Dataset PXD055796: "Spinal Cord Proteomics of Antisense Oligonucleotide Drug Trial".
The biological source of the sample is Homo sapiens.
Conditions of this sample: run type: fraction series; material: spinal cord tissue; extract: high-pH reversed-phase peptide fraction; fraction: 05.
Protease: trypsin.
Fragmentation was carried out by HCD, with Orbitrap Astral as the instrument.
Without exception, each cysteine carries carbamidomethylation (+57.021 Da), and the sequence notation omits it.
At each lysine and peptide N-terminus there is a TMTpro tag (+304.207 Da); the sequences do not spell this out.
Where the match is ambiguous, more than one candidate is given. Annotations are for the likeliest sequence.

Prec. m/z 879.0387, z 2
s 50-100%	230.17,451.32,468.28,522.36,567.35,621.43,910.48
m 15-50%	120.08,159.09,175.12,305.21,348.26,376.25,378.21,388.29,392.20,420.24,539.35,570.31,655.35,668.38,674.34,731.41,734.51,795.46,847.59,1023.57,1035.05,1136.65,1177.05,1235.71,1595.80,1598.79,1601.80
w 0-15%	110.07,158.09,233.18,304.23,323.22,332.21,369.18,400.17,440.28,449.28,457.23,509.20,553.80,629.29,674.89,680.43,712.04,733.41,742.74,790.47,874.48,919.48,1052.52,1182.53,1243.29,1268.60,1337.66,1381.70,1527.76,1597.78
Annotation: y1 +K at 451.32, y2 +A at 522.36, y3 +V at 621.43, y4 +I at 734.51, y5 +L at 847.59, b1 +Y at 468.28, b2 +V at 567.35, b3 +L at 680.43, b4 +D at 795.46, b5 +D at 910.48, b6 +L at 1023.57, b7 +I at 1136.65, b8 +V at 1235.71, a1 at 440.28, a2 at 539.35, internal LDDL at 457.23, intact tag at 305.21
Match: YVLDDLIVAK (near certain, 99%)
Mods: only the fixed ones; Elemental formula: C70[13C]14H139N13[15N]4O22; Theoretical neutral mass: 1756.0632 Da; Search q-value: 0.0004; Source protein: Exocyst complex component 3 (EXOC3, O60645); Precursor neutral mass: 1756.063 Da